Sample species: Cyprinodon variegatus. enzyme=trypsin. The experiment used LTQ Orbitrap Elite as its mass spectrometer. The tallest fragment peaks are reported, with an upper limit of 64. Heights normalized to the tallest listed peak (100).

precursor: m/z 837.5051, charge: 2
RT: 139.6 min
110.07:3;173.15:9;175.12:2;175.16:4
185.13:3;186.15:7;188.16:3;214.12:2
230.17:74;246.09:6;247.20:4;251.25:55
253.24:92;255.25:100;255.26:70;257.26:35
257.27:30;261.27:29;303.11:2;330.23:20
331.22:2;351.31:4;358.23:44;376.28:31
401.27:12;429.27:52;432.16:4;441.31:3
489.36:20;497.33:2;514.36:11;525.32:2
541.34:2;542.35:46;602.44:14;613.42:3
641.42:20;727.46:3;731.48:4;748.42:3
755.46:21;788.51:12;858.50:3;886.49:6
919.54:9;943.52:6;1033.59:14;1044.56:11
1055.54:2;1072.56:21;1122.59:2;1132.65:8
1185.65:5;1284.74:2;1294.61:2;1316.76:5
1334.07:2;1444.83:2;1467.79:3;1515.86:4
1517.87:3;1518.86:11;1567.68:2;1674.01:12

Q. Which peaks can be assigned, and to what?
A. 230.17 -> tag ion, 303.11 -> internal NMG, 330.23 -> a1, 358.23 -> b1, 376.28 -> y1, 401.27 -> a2, 429.27 -> b2, 432.16 -> internal NMGE, 489.36 -> y2, 514.36 -> a3, 525.32 -> b3-NH3, 542.35 -> b3, 602.44 -> y3, 613.42 -> a4, 641.42 -> b4, 727.46 -> a5, 731.48 -> y4, 755.46 -> b5, 788.51 -> y5, 858.50 -> a6, 886.49 -> b6, 919.54 -> y6, 943.52 -> b7, 1033.59 -> y7, 1055.54 -> b8-NH3, 1072.56 -> b8, 1132.65 -> y8, 1185.65 -> b9, 1674.01 -> precursor

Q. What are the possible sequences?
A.
- (tmt)-QALVNMGEILK(tmt) (99%)

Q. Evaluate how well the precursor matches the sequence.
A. Against the calculated m/z of 837.5049, the error is +0.3 ppm.

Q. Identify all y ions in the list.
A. y1, y2, y3, y4, y5, y6, y7 and y8.

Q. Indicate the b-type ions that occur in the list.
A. b1, b2, b3, b4, b5, b6, b7, b8 and b9.

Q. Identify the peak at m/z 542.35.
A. It is b3 at m/z 542.35: the first 3 residues (QAL), charge 1+.